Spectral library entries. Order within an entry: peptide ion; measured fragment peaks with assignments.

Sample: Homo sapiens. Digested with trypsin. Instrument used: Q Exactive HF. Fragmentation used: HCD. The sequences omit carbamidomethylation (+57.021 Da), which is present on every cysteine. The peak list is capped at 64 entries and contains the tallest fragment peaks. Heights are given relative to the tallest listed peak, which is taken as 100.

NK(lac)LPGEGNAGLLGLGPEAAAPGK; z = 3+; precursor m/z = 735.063
m=204.134 i=15 y2
m=227.103 i=15 PE internal
m=228.132 i=9 GLG internal
m=284.125 i=11 PGE internal
m=298.139 i=21 b2-NH3
m=301.186 i=100 y3
m=315.167 i=70 b2
m=372.223 i=27 y4
m=399.207 i=12 y9^2
m=408.189 i=10
m=428.253 i=52 b3
m=443.259 i=12 y5
m=477.239 i=19 b9^2
m=497.238 i=17 b10-NH3^2
m=505.750 i=13 b10^2
m=514.301 i=11 y6
m=609.331 i=11
m=680.363 i=14
m=696.326 i=14
m=729.339 i=9
m=740.391 i=21 y8
m=768.383 i=10 b7
m=797.412 i=43 y9
m=827.419 i=13
m=910.506 i=11 y10
m=967.515 i=31 y11
m=1010.483 i=25 b10
m=1080.598 i=12 y12
m=1107.545 i=10
m=1141.565 i=10
m=1255.629 i=13
Estimated confidence: strong

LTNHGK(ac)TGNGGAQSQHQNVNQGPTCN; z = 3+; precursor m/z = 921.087
m=231.044 i=8
m=238.118 i=10 GPT-H2O internal
m=256.129 i=9 GPT internal
m=259.038 i=8
m=262.085 i=12 TC internal
m=266.126 i=8 QH internal
m=275.081 i=24 y2-H2O
m=276.064 i=19 y2-NH3
m=293.091 i=100 y2
m=341.128 i=11
m=349.151 i=12
m=376.130 i=8 y3-H2O
m=394.136 i=10 y3
m=416.158 i=14 GPTC internal
m=438.247 i=17 a4
m=466.240 i=15 b4
m=473.183 i=12 y4-H2O
m=474.167 i=12 y4-NH3
m=491.192 i=64 y4
m=523.262 i=11 b5
m=530.203 i=9 y5-H2O
m=540.281 i=9
m=548.213 i=75 y5
m=658.259 i=13 y6-H2O
m=676.262 i=11
m=693.367 i=34 b6
m=694.360 i=9
m=776.403 i=10 b7-H2O
m=790.319 i=13 y7
m=794.414 i=15 b7
m=815.890 i=16 b16^2
m=824.401 i=8
m=871.405 i=11 b17-NH3^2
m=879.917 i=24 b17^2
m=922.934 i=8
m=928.425 i=16 b18-NH3^2
m=936.439 i=8
m=936.940 i=51 b18^2
m=963.962 i=10
m=965.480 i=17 b9
m=972.475 i=23
m=977.966 i=15 b19-NH3^2
m=986.474 i=43 b19^2
m=1022.495 i=8 b10
m=1034.983 i=14 b20-NH3^2
m=1043.493 i=41 b20^2
m=1052.010 i=11
m=1079.514 i=10 b11
m=1099.018 i=17 b21-NH3^2
m=1107.525 i=30 b21^2
m=1108.513 i=16
m=1119.019 i=15
m=1127.528 i=27 b22-NH3^2
m=1128.502 i=10
m=1136.041 i=24 b22^2
m=1136.533 i=38
m=1137.019 i=16
m=1150.558 i=17 b12
m=1217.582 i=8
m=1226.578 i=8 b24-NH3^2
m=1278.615 i=15 b13
m=1279.603 i=8
m=1493.706 i=17 b15
m=1630.762 i=8 b16
Estimated confidence: very strong